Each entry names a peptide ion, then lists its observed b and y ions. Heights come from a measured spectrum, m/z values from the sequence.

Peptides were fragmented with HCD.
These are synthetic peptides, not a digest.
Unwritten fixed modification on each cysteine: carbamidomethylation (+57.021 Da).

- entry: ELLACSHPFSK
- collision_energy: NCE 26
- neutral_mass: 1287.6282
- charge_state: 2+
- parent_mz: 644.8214
#Mass	Intensity	assignment
147.1128	0.114	y(1)+
234.1448	0.162	y(2)+
243.1339	0.845	b(2)+
356.2180	0.286	b(3)+
381.2133	0.057	y(3)+
427.2551	0.076	b(4)+
431.6974	0.098	y(7)++
467.2160	0.276	y(8)++
478.2660	0.744	y(4)+
523.7581	1.000	y(9)++
580.3000	0.160	y(10)++
587.2858	0.057	b(5)+
615.3250	0.135	y(5)+
702.3569	0.331	y(6)+
811.3767	0.183	b(7)+
862.3876	0.749	y(7)+
933.4247	0.979	y(8)+
1046.5088	0.622	y(9)+
1055.4979	0.044	b(9)+
1142.5299	0.038	b(10)+

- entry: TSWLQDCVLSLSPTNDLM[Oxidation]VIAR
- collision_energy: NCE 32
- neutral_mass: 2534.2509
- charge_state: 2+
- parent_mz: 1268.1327
#Mass	Intensity	assignment
175.1190	0.094	y(1)+
246.1561	0.160	y(2)+
359.2401	0.098	y(3)+
375.1663	0.187	b(3)+
458.3085	0.043	y(4)+
488.2504	0.118	b(4)+
605.3439	0.040	y(5)+
718.4280	0.142	y(6)+
731.3359	0.046	b(6)+
833.4550	0.050	y(7)+
990.4349	0.118	b(8)+
1103.5190	0.032	b(9)+
1145.5983	0.876	y(10)+
1232.6304	1.000	y(11)+
1345.7144	0.264	y(12)+
1432.7465	0.533	y(13)+
1545.8304	0.300	y(14)+
1644.8989	0.042	y(15)+

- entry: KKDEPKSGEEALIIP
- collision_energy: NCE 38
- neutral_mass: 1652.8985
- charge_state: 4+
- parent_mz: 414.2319
#Mass	Intensity	assignment
116.0706	1.000	y(1)+
129.1022	0.300	b(2)++
229.1547	0.024	y(2)+
257.1972	0.048	b(2)+
372.2242	0.039	b(3)+
500.2589	0.043	b(9)++
501.2667	0.109	b(4)+
564.7802	0.090	b(10)++
598.3195	0.020	b(5)+
600.2988	0.367	b(11)++
656.8408	0.043	b(12)++
726.4145	0.047	b(6)+
870.4680	0.022	b(8)+
999.5106	0.034	b(9)+
1199.5902	0.063	b(11)+
1312.6743	0.033	b(12)+

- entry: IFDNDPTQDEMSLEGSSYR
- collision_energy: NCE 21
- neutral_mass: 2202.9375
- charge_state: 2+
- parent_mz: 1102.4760
#Mass	Intensity	assignment
175.1190	0.115	y(1)+
261.1598	0.096	b(2)+
425.2143	0.163	y(3)+
490.2296	0.090	b(4)+
569.2678	0.665	y(5)+
605.2566	1.000	b(5)+
698.3104	0.481	y(6)+
800.3514	0.367	y(14)++
811.3945	0.208	y(7)+
857.8649	0.097	y(15)++
898.4265	0.437	y(8)+
914.8864	0.119	y(16)++
972.3998	0.310	y(17)++
1029.4669	0.260	y(9)+
1045.9340	0.160	y(18)++
1046.4425	0.311	b(9)+
1158.5095	0.241	y(10)+
1175.4851	0.172	b(10)+
1273.5365	0.409	y(11)+
1306.5256	0.134	b(11)+
1599.6956	0.945	y(14)+
1635.6843	0.146	b(14)+
1714.7224	0.132	y(15)+

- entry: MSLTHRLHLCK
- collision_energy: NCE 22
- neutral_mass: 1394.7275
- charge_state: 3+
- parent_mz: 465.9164
#Mass	Intensity	assignment
147.1128	0.023	y(1)+
219.0798	0.154	b(2)+
279.1469	0.004	y(4)++
307.1435	0.035	y(2)+
332.1638	0.013	b(3)+
335.6889	0.003	y(5)++
363.6894	0.015	b(6)++
413.7394	0.046	y(6)++
420.2275	0.048	y(3)+
420.2314	0.048	b(7)++
433.2115	0.013	b(4)+
482.2689	0.144	y(7)++
488.7609	0.028	b(8)++
532.7927	0.287	y(8)++
545.3029	0.016	b(9)++
557.2864	0.015	y(4)+
570.2704	0.004	b(5)+
589.3348	0.455	y(9)++
625.3182	0.039	b(10)++
632.8508	1.000	y(10)++
670.3705	0.007	y(5)+
826.4716	0.002	y(6)+

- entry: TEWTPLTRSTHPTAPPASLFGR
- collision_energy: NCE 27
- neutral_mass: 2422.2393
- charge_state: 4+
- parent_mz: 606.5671
#Mass	Intensity	assignment
175.1190	0.081	y(1)+
231.0975	0.479	b(2)+
232.1404	0.044	y(2)+
379.2088	0.236	y(3)+
422.7374	0.483	y(8)++
492.2929	0.084	y(4)+
557.3062	0.253	y(11)++
579.3250	0.245	y(5)+
636.0146	0.219	y(18)+++
650.3621	0.123	y(6)+
669.6972	0.183	y(19)+++
682.3532	0.064	b(19)+++
731.3760	0.050	b(20)+++
731.7236	1.000	y(20)+++
747.4148	0.187	y(7)+
774.7379	0.081	y(21)+++
790.3968	0.417	b(14)++
844.4676	0.323	y(8)+
915.5047	0.084	y(9)+
922.9681	0.084	b(17)++
953.5183	0.364	y(18)++
966.4841	0.047	b(18)++
1016.5524	0.053	y(10)+
1438.7438	0.058	y(14)+

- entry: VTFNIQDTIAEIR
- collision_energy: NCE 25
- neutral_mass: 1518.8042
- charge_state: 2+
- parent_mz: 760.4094
#Mass	Intensity	assignment
175.1190	0.086	y(1)+
201.1234	0.116	b(2)+
288.2030	0.139	y(2)+
348.1918	0.017	b(3)+
417.2456	0.091	y(3)+
462.2347	0.163	b(4)+
473.2536	0.008	y(8)++
488.2827	0.206	y(4)+
529.7957	0.044	y(9)++
575.3188	0.252	b(5)+
586.8171	0.043	y(10)++
601.3668	0.091	y(5)+
660.3513	0.343	y(11)++
702.4145	0.140	y(6)+
703.3774	0.060	b(6)+
710.8752	0.084	y(12)++
817.4414	0.398	y(7)+
919.4520	0.027	b(8)+
945.5000	1.000	y(8)+
1032.5360	0.027	b(9)+
1058.5841	0.277	y(9)+
1103.5731	0.022	b(10)+
1172.6270	0.273	y(10)+
1232.6157	0.012	b(11)+
1319.6954	0.130	y(11)+

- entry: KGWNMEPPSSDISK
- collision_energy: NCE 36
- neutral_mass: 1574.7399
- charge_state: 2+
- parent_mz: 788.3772
#Mass	Intensity	assignment
147.1128	0.179	y(1)+
186.1237	0.037	b(2)+
234.1448	0.393	y(2)+
347.2289	0.129	y(3)+
372.2030	0.116	b(3)+
422.1945	0.014	b(7)++
462.2558	0.039	y(4)+
486.2459	0.042	b(4)+
549.2878	0.048	y(5)+
617.2864	0.078	b(5)+
636.3199	0.055	y(6)+
733.3727	0.176	y(7)+
746.3290	0.464	b(6)+
830.4254	1.000	y(8)+
843.3818	0.080	b(7)+
959.4680	0.061	y(9)+
1027.4666	0.015	b(9)+
1090.5085	0.039	y(10)+
1204.5514	0.034	y(11)+
1229.5255	0.169	b(11)+
1342.6096	0.033	b(12)+
1447.6522	0.011	y(13)+

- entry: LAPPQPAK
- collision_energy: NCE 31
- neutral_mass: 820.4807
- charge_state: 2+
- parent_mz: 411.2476
#Mass	Intensity	assignment
147.1128	0.059	y(1)+
185.1284	0.145	b(2)+
218.1499	0.012	y(2)+
270.6606	0.085	y(5)++
315.2027	0.131	y(3)+
319.1870	1.000	y(6)++
354.7056	0.009	y(7)++
443.2613	0.015	y(4)+
540.3140	0.244	y(5)+
637.3668	0.481	y(6)+
708.4039	0.030	y(7)+